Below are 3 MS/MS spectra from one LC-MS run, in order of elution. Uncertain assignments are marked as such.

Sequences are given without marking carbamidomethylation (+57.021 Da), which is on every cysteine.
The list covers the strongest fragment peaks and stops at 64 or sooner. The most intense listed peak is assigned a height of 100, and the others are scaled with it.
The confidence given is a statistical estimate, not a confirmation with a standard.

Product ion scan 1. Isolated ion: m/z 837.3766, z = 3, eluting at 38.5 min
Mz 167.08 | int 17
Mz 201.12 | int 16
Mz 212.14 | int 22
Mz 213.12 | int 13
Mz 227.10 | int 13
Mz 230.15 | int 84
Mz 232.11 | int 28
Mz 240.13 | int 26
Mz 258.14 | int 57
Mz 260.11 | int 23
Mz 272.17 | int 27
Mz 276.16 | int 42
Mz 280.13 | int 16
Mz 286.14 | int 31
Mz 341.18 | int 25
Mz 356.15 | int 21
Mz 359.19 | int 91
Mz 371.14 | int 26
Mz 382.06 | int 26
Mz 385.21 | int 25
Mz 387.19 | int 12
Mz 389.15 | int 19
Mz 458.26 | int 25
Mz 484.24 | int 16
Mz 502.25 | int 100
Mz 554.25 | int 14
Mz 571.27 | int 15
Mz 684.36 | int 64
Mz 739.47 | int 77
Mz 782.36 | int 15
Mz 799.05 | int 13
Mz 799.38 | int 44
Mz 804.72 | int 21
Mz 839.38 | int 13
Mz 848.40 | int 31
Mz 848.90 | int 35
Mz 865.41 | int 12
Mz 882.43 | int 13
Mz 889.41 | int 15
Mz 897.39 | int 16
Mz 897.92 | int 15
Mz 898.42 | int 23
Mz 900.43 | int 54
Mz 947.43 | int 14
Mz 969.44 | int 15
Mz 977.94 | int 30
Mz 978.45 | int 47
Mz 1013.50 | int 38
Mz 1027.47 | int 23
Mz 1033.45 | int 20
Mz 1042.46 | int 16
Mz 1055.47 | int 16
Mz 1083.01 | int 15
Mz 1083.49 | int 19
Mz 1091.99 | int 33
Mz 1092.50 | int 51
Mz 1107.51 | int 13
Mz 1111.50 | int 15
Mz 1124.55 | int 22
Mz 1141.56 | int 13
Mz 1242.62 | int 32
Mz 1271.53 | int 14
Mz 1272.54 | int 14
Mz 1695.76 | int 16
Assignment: TKEVCVSGGDHTQLTDLS[Phospho]PEEK, very strong
Theoretical neutral mass: 2509.1044 Da
Explained peaks:
Mz 167.08 | int 17 | label ?
Mz 201.12 | int 16 | label ?
Mz 212.14 | int 22 | label b_2-H2O
Mz 213.12 | int 13 | label b_2-NH3
Mz 227.10 | int 13 | label PE internal
Mz 230.15 | int 84 | label b_2
Mz 232.11 | int 28 | label VC-CO internal
Mz 240.13 | int 26 | label ?
Mz 258.14 | int 57 | label y_2-H2O
Mz 260.11 | int 23 | label VC internal
Mz 272.17 | int 27 | label ?
Mz 276.16 | int 42 | label y_2
Mz 280.13 | int 16 | label ?
Mz 286.14 | int 31 | label y_5-H3PO4++
Mz 341.18 | int 25 | label b_3-H2O
Mz 356.15 | int 21 | label PEE internal
Mz 359.19 | int 91 | label b_3
Mz 371.14 | int 26 | label EVC-H2O internal
Mz 382.06 | int 26 | label ?
Mz 385.21 | int 25 | label ?
Mz 387.19 | int 12 | label y_3-H2O
Mz 389.15 | int 19 | label EVC internal
Mz 458.26 | int 25 | label b_4
Mz 484.24 | int 16 | label y_4-H2O
Mz 502.25 | int 100 | label y_4
Mz 554.25 | int 14 | label ?
Mz 571.27 | int 15 | label y_5-H3PO4
Mz 684.36 | int 64 | label y_6-H3PO4
Mz 739.47 | int 77 | label ?
Mz 782.36 | int 15 | label ?
Mz 799.05 | int 13 | label ?
Mz 799.38 | int 44 | label y_7-H3PO4
Mz 804.72 | int 21 | label precursor-H3PO4+++
Mz 839.38 | int 13 | label ?
Mz 848.40 | int 31 | label y_16-H3PO4++
Mz 848.90 | int 35 | label y_16-H3PO4++ iso1
Mz 865.41 | int 12 | label ?
Mz 882.43 | int 13 | label ?
Mz 889.41 | int 15 | label ?
Mz 897.39 | int 16 | label y_16++
Mz 897.92 | int 15 | label ?
Mz 898.42 | int 23 | label ?
Mz 900.43 | int 54 | label b_9-H2O
Mz 947.43 | int 14 | label ?
Mz 969.44 | int 15 | label ?
Mz 977.94 | int 30 | label y_18-H3PO4++
Mz 978.45 | int 47 | label y_18-H3PO4++ iso1
Mz 1013.50 | int 38 | label ?
Mz 1027.47 | int 23 | label y_19-H3PO4++
Mz 1033.45 | int 20 | label ?
Mz 1042.46 | int 16 | label ?
Mz 1055.47 | int 16 | label ?
Mz 1083.01 | int 15 | label ?
Mz 1083.49 | int 19 | label ?
Mz 1091.99 | int 33 | label ?
Mz 1092.50 | int 51 | label ?
Mz 1107.51 | int 13 | label ?
Mz 1111.50 | int 15 | label y_9
Mz 1124.55 | int 22 | label ?
Mz 1141.56 | int 13 | label ?
Mz 1242.62 | int 32 | label y_11-H3PO4
Mz 1271.53 | int 14 | label ?
Mz 1272.54 | int 14 | label ?
Mz 1695.76 | int 16 | label ?

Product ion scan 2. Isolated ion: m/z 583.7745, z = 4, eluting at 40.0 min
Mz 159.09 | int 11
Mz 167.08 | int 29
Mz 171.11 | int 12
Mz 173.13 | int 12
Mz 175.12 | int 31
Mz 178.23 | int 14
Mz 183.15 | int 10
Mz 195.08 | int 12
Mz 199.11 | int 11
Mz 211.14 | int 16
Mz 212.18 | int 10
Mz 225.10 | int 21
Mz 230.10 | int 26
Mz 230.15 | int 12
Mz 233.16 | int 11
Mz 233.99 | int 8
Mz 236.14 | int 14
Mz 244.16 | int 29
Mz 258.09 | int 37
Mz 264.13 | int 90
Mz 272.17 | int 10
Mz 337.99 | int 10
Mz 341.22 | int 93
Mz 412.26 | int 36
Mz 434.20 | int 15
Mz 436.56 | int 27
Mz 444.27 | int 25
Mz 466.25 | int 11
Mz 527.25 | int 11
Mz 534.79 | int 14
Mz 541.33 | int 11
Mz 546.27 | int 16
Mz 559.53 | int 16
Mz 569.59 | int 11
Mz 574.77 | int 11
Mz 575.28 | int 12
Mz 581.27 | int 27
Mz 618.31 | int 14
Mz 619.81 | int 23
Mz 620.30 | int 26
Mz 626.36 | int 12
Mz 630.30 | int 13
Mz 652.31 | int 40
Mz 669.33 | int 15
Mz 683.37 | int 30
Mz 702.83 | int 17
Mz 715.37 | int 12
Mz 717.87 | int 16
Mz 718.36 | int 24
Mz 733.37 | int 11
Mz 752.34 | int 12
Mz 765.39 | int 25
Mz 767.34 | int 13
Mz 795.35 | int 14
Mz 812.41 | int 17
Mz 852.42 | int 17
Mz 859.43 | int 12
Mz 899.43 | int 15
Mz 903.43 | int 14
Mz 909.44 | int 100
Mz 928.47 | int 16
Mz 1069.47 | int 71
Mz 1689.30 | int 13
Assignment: KIMAPPERDMS[Phospho]PSEGDVAPPK, strong
Theoretical neutral mass: 2331.0640 Da
Explained peaks:
Mz 159.09 | int 11 | label ?
Mz 167.08 | int 29 | label ?
Mz 171.11 | int 12 | label y_3++
Mz 173.13 | int 12 | label ?
Mz 175.12 | int 31 | label ?
Mz 178.23 | int 14 | label ?
Mz 183.15 | int 10 | label ?
Mz 195.08 | int 12 | label ?
Mz 199.11 | int 11 | label ?
Mz 211.14 | int 16 | label ?
Mz 212.18 | int 10 | label ?
Mz 225.10 | int 21 | label ?
Mz 230.10 | int 26 | label ?
Mz 230.15 | int 12 | label ?
Mz 233.16 | int 11 | label ?
Mz 233.99 | int 8 | label ?
Mz 236.14 | int 14 | label ?
Mz 244.16 | int 29 | label y_2
Mz 258.09 | int 37 | label ?
Mz 264.13 | int 90 | label ?
Mz 272.17 | int 10 | label ?
Mz 337.99 | int 10 | label ?
Mz 341.22 | int 93 | label y_3
Mz 412.26 | int 36 | label y_4
Mz 434.20 | int 15 | label ?
Mz 436.56 | int 27 | label ?
Mz 444.27 | int 25 | label b_4
Mz 466.25 | int 11 | label ?
Mz 527.25 | int 11 | label ?
Mz 534.79 | int 14 | label ?
Mz 541.33 | int 11 | label ?
Mz 546.27 | int 16 | label ?
Mz 559.53 | int 16 | label ?
Mz 569.59 | int 11 | label b_15+++
Mz 574.77 | int 11 | label ?
Mz 575.28 | int 12 | label ?
Mz 581.27 | int 27 | label ?
Mz 618.31 | int 14 | label ?
Mz 619.81 | int 23 | label b_11-H3PO4++
Mz 620.30 | int 26 | label ?
Mz 626.36 | int 12 | label y_6
Mz 630.30 | int 13 | label ?
Mz 652.31 | int 40 | label ?
Mz 669.33 | int 15 | label ?
Mz 683.37 | int 30 | label y_7
Mz 702.83 | int 17 | label ?
Mz 715.37 | int 12 | label ?
Mz 717.87 | int 16 | label ?
Mz 718.36 | int 24 | label ?
Mz 733.37 | int 11 | label ?
Mz 752.34 | int 12 | label ?
Mz 765.39 | int 25 | label ?
Mz 767.34 | int 13 | label ?
Mz 795.35 | int 14 | label ?
Mz 812.41 | int 17 | label y_8
Mz 852.42 | int 17 | label ?
Mz 859.43 | int 12 | label ?
Mz 899.43 | int 15 | label y_9
Mz 903.43 | int 14 | label ?
Mz 909.44 | int 100 | label ?
Mz 928.47 | int 16 | label ?
Mz 1069.47 | int 71 | label ?
Mz 1689.30 | int 13 | label ?

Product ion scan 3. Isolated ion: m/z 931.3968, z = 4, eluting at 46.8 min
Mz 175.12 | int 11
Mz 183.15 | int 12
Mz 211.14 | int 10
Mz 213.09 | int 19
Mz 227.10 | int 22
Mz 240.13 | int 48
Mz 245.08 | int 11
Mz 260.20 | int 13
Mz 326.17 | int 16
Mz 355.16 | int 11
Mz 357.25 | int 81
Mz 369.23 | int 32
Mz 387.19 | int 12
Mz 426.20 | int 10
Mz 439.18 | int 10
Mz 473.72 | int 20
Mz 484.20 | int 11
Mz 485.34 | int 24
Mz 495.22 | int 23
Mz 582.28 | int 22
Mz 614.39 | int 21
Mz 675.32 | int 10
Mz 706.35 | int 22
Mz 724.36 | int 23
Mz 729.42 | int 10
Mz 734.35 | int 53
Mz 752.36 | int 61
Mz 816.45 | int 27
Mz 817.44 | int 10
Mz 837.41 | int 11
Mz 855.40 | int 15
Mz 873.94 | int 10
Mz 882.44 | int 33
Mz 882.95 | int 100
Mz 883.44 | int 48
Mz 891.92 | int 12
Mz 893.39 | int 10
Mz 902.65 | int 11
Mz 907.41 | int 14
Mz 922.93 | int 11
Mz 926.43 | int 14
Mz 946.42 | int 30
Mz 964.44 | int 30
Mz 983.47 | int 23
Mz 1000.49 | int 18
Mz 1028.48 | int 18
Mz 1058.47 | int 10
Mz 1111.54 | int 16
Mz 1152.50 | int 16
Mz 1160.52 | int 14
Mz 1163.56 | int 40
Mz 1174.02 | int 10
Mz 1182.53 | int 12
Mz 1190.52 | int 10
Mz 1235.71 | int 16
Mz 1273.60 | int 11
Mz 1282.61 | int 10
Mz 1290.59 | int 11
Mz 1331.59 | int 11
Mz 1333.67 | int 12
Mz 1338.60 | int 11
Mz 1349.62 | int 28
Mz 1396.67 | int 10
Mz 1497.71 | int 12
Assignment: EKEDLHPDPEVQS[Phospho]AKDETFGEYS[Phospho]DSDEKPLK, moderate; else EKEDLHPDPEVQSAKDET[Phospho]FGEYS[Phospho]DSDEKPLK, very weak
These differ only in where the modification sits.
Explained peaks (first sequence):
Mz 175.12 | int 11 | label ?
Mz 183.15 | int 12 | label PL-CO internal
Mz 211.14 | int 10 | label PL internal
Mz 213.09 | int 19 | label PD internal
Mz 227.10 | int 22 | label PE internal
Mz 240.13 | int 48 | label b_2-H2O
Mz 245.08 | int 11 | label ED internal
Mz 260.20 | int 13 | label y_2
Mz 326.17 | int 16 | label PEV internal
Mz 355.16 | int 11 | label ?
Mz 357.25 | int 81 | label y_3
Mz 369.23 | int 32 | label ?
Mz 387.19 | int 12 | label b_3
Mz 426.20 | int 10 | label ?
Mz 439.18 | int 10 | label PDPE internal
Mz 473.72 | int 20 | label b_8-H2O++
Mz 484.20 | int 11 | label b_4-H2O
Mz 485.34 | int 24 | label y_4
Mz 495.22 | int 23 | label EDLH internal
Mz 582.28 | int 22 | label y_10-H3PO4++
Mz 614.39 | int 21 | label y_5
Mz 675.32 | int 10 | label y_12-H3PO4++
Mz 706.35 | int 22 | label ?
Mz 724.36 | int 23 | label a_6
Mz 729.42 | int 10 | label y_6
Mz 734.35 | int 53 | label b_6-H2O
Mz 752.36 | int 61 | label b_6
Mz 816.45 | int 27 | label y_7
Mz 817.44 | int 10 | label ?
Mz 837.41 | int 11 | label ?
Mz 855.40 | int 15 | label ?
Mz 873.94 | int 10 | label ?
Mz 882.44 | int 33 | label ?
Mz 882.95 | int 100 | label ?
Mz 883.44 | int 48 | label ?
Mz 891.92 | int 12 | label ?
Mz 893.39 | int 10 | label ?
Mz 902.65 | int 11 | label ?
Mz 907.41 | int 14 | label ?
Mz 922.93 | int 11 | label ?
Mz 926.43 | int 14 | label ?
Mz 946.42 | int 30 | label b_8-H2O
Mz 964.44 | int 30 | label b_8
Mz 983.47 | int 23 | label ?
Mz 1000.49 | int 18 | label y_9-H3PO4
Mz 1028.48 | int 18 | label ?
Mz 1058.47 | int 10 | label ?
Mz 1111.54 | int 16 | label ?
Mz 1152.50 | int 16 | label ?
Mz 1160.52 | int 14 | label ?
Mz 1163.56 | int 40 | label y_10-H3PO4
Mz 1174.02 | int 10 | label ?
Mz 1182.53 | int 12 | label b_21-H3PO4++
Mz 1190.52 | int 10 | label ?
Mz 1235.71 | int 16 | label ?
Mz 1273.60 | int 11 | label ?
Mz 1282.61 | int 10 | label ?
Mz 1290.59 | int 11 | label ?
Mz 1331.59 | int 11 | label ?
Mz 1333.67 | int 12 | label ?
Mz 1338.60 | int 11 | label ?
Mz 1349.62 | int 28 | label y_12-H3PO4
Mz 1396.67 | int 10 | label ?
Mz 1497.71 | int 12 | label ?

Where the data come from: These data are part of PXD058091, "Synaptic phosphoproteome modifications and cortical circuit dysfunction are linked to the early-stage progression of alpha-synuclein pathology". Sample source (organism): Mus musculus. Mice were injected in the cortex or striatum with mouse alpha-synuclein preformed fibrils (PFFs) or monomeric alpha-synuclein as control to model early synucleinopathy. Phosphoproteomics of sensorimotor cortex homogenates 3 months post-injection compares PFF- versus monomer-injected animals for each injection site. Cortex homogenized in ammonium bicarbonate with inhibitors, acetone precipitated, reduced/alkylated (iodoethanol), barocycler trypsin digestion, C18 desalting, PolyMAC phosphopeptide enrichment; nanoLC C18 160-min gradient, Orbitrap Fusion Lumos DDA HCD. The protein sample was treated with trypsin for digestion. Note that the data were acquired on Orbitrap Fusion Lumos with HCD fragmentation.